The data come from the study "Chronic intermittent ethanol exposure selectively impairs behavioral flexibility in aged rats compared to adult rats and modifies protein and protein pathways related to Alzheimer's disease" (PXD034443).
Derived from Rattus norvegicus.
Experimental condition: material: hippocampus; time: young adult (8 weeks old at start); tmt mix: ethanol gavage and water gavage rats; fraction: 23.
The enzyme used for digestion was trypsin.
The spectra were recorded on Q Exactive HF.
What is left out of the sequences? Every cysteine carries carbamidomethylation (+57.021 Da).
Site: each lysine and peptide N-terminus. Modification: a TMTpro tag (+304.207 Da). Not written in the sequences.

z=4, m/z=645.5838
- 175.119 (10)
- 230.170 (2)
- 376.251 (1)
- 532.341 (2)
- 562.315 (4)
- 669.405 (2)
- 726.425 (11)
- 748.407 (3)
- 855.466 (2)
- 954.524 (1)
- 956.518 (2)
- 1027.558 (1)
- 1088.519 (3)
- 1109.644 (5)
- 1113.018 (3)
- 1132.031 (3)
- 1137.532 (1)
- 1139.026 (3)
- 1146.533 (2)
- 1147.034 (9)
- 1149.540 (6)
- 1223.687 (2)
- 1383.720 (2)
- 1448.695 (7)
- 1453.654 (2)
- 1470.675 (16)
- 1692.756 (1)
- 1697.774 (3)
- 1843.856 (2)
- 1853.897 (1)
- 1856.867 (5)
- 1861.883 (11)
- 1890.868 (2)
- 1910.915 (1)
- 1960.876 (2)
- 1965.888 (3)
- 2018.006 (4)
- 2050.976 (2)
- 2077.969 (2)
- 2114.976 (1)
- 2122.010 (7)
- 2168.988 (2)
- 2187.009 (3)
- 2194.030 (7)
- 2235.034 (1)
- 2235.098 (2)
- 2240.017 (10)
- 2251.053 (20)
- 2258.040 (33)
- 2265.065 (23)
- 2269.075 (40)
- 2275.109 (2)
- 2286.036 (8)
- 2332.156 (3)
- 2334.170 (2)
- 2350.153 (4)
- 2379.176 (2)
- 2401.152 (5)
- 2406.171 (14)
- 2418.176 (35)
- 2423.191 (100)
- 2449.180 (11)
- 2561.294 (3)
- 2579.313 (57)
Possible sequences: unidentified
Neutral mass: 2578.306 Da